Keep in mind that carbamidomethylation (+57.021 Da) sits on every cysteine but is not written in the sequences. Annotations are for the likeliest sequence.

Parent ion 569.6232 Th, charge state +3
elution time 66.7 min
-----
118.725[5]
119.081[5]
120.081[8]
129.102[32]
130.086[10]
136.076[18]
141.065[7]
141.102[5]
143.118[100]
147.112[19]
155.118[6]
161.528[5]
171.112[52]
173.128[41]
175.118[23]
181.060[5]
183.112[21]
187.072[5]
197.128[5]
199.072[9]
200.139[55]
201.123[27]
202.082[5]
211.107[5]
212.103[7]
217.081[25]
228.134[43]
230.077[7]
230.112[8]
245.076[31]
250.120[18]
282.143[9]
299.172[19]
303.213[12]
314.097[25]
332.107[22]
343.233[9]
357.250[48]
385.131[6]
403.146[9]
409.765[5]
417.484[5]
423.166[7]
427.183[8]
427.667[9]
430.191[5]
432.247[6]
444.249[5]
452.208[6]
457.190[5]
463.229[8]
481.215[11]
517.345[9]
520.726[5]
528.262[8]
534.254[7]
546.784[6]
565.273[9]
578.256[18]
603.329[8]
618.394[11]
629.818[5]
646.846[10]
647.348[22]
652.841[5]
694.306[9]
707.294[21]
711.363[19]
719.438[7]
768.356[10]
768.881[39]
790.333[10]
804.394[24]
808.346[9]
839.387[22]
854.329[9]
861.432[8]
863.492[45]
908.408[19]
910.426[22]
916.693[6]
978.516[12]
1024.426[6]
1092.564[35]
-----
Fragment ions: y1 at 147.112, y2 at 303.213, y4 at 517.345, y5 at 618.394, y6 at 719.438, y8 at 863.492, y8++ at 432.247, y9 at 978.516, y10 at 1092.564, y10++ at 546.784, y11++ at 603.329, y12++ at 646.846, y13++ at 711.363, y14++ at 768.881, y15++ at 804.394, b2 at 171.112, y1-H2O at 129.102, y1-NH3 at 130.086, y3-NH3++ at 200.139, a2 at 143.118, internal-DES-H2O at 314.097, internal-DES at 332.107, internal-ADES at 403.146, internal-SIND at 430.191
Leading candidate: VADESINDGSTTTIRK
Reliability: high
Monoisotopic mass: 1705.8483 Da
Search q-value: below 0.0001
Protein match: Caffeoyl-CoA O-methyltransferase (TRIADDRAFT_33765, B3SD93)
Protein positions: 174-189
Residues whose order the peaks leave open: G9-S10, T13-I14

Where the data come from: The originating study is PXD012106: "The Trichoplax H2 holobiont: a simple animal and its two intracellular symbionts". Species of origin: Trichoplax sp. H2. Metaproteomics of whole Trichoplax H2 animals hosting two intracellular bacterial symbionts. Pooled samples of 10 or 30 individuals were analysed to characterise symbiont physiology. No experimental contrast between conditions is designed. Sample details: material: whole animals. Enzyme: trypsin. The mass spectrometer used was Q Exactive, with HCD as the fragmentation method.